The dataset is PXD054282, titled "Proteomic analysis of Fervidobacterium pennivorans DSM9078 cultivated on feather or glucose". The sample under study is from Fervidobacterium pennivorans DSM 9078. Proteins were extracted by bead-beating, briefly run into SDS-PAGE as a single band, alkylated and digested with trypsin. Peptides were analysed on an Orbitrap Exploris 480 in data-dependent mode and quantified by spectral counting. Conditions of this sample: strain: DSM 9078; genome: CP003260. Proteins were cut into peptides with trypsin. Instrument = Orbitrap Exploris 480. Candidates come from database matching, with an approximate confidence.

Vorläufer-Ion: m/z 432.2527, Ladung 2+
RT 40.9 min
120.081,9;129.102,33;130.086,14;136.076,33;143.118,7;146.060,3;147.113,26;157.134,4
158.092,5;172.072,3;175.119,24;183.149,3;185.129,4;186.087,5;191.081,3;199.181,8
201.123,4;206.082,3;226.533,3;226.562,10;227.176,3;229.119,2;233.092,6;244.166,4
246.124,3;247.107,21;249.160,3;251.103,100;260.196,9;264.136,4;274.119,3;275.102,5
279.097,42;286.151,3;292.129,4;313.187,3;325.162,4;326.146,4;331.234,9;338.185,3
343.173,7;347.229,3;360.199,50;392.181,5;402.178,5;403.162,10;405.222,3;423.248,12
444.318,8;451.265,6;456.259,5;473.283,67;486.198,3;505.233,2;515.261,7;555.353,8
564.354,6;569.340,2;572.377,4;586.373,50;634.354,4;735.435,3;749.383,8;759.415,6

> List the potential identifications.
QYQLALK
Match confidence: 99%

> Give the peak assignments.
- y1, 147.113
- y2, 260.196
- y3, 331.234
- y4, 444.318
- y5, 572.377
- y6, 735.435
- b2, 292.129
- y1-H2O, 129.102
- y1-NH3, 130.086
- y5-NH3, 555.353
- b2-H2O, 274.119
- b2-NH3, 275.102
- b3-H2O, 402.178
- b3-NH3, 403.162
- b4-H2O, 515.261
- a2, 264.136
- p-H2O 2+, 423.248
- internal-QLA, 313.187
- imm(Y), 136.076

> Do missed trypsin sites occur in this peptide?
It has none.